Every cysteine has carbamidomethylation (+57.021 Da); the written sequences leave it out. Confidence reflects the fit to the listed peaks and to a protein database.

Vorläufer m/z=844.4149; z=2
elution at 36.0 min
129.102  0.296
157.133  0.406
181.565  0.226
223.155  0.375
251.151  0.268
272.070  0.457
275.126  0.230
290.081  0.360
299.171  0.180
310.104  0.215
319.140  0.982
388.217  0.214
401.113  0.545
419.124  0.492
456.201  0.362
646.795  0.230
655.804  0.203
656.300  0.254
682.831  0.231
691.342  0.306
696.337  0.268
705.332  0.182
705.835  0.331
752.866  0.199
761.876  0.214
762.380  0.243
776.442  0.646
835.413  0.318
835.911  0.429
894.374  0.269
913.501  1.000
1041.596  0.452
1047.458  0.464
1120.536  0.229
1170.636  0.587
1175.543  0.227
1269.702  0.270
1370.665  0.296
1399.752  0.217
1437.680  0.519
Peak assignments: 272.07 b2-18 | 290.08 b2 | 401.11 b3-18 | 419.12 b3 | 646.80 b11-18^2+ | 655.80 b11^2+ | 656.30 b11^2+ iso1 | 705.33 b12^2+ | 752.87 b13-18^2+ | 761.88 b13^2+ | 762.38 b13^2+ iso1 | 776.44 y7 | 835.41 precursor-18^2+ | 835.91 precursor-18^2+ iso1 | 894.37 b7-18 | 913.50 y8 | 1041.60 y9 | 1170.64 y10 | 1269.70 y11
Possible peptides:
- ECEVEKHGRGQVLF [99%]
Modifications: only the fixed ones | Calculated monoisotopic mass: 1686.8148 Da | Precursor mass error: +0.3 ppm | Share of listed intensity explained: 52% | Bonds covered: 9 of 13 | Source protein: Band 4.1-like protein 1 (EPB41L1, Q9H4G0) | Protein positions: 110-123 | Order taken from the database: E1-C2, G8-Q11

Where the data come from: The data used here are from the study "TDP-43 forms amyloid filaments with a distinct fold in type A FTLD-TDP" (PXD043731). The sample was prepared from Homo sapiens. Digest: chymotrypsin. Instrument: Orbitrap Eclipse; fragmentation: HCD.